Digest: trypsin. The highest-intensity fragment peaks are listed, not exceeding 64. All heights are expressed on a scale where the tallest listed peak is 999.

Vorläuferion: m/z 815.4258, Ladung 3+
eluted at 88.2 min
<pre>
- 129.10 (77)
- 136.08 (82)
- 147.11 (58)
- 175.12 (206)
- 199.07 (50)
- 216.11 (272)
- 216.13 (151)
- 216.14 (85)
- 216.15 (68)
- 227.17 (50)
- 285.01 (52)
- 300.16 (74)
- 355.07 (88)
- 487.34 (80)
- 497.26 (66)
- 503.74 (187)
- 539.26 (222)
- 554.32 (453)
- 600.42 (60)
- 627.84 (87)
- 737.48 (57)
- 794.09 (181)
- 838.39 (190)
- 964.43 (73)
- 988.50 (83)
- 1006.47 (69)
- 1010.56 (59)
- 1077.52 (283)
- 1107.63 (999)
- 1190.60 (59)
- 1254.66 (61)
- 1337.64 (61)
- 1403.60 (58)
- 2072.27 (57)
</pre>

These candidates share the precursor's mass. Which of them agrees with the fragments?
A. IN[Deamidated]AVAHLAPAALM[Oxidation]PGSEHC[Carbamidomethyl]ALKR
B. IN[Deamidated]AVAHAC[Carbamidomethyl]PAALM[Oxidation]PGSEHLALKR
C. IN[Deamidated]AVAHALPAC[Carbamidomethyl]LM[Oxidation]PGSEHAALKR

B.

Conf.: 95%
Peak assignments: {"1107.63": "y10", "554.32": "y10^2+", "1077.52": "b11", "539.26": "b11^2+", "175.12": "y1", "838.39": "b8", "503.74": "b10^2+", "794.09": "precursor-64^3+", "627.84": "y11^2+", "487.34": "y4", "300.16": "b3", "1006.47": "b10", "1254.66": "y11", "1337.64": "b13", "600.42": "y5", "1190.60": "b12", "737.48": "y6"}